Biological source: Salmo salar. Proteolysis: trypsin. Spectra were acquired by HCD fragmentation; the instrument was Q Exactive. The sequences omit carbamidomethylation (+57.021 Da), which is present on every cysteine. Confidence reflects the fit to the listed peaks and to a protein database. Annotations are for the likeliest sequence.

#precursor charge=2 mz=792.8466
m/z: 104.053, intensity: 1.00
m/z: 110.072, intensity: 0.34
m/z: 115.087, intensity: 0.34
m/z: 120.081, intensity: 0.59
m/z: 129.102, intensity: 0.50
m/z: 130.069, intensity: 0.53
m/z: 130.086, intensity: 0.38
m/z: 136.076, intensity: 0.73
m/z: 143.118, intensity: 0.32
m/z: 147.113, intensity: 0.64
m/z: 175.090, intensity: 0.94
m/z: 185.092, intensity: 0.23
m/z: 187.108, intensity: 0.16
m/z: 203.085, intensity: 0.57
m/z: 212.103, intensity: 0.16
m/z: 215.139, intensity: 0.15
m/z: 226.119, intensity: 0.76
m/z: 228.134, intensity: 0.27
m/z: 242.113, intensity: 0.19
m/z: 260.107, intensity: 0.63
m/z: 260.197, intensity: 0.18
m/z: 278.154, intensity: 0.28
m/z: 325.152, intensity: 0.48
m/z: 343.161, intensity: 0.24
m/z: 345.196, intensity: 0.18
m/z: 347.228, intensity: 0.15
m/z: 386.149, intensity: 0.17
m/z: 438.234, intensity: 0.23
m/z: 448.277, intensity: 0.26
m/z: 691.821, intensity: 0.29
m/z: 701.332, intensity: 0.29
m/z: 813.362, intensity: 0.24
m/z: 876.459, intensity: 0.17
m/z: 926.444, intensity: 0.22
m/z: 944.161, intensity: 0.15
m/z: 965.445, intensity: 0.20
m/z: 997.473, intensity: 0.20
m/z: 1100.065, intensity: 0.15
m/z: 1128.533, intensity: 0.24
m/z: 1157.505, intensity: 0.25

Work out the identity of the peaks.
- y1, 147.113
- y2, 278.154
- y6, 813.362
- y7, 926.444
- y8, 997.473
- y9, 1157.505
- y11(2+), 691.821
- y1-H2O, 129.102
- y1-NH3, 130.086
- internal PQC, 386.149
- imm M, 104.053
- imm F, 120.081

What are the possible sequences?
1. DSPQCAICEFVMK [high]

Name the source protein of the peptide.
Prosaposin isoform X1 (LOC106589952, A0A1S3Q7D0), residues 323 to 335; it is shared, with other genes numbering 2.

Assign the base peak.
Assignment for m/z 104.053: imm M, i.e. the immonium ion of methionine.

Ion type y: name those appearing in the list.
y1, y2, y6, y7, y8, y9 and y11.

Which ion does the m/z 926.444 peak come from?
Identity of m/z 926.444: y7 - the last 7 residues (ICEFVMK), charge 1+.